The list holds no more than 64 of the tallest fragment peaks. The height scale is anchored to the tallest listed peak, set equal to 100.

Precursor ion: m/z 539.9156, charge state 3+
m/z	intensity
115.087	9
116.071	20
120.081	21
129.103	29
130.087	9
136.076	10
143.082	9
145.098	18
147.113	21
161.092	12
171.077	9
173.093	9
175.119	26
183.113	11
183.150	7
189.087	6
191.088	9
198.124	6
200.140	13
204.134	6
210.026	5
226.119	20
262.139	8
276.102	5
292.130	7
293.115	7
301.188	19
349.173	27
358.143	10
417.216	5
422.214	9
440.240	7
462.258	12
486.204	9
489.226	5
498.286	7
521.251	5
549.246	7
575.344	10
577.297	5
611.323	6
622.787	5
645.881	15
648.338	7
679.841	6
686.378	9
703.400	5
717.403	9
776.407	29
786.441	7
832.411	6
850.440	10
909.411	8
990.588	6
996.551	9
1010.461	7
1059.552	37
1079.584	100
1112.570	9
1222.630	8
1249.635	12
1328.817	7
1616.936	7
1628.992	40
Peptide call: TAQTHWEGNLM(+15.99)EGK
Estimated confidence: 55%
Peak identities: {"129.10": "y1-H2O", "147.11": "y1", "145.10": "a2", "173.09": "b2", "130.09": "y1-NH3", "204.13": "y2", "521.25": "b5-H2O"}

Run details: The sample originates from Streptomyces rimosus subsp. rimosus. Conditions of this sample: material: cells. Enzyme used for proteolysis: trypsin. The data come from Q Exactive HF. Processing: isotope clusters collapsed and converted to charge 1; other peaks left as measured.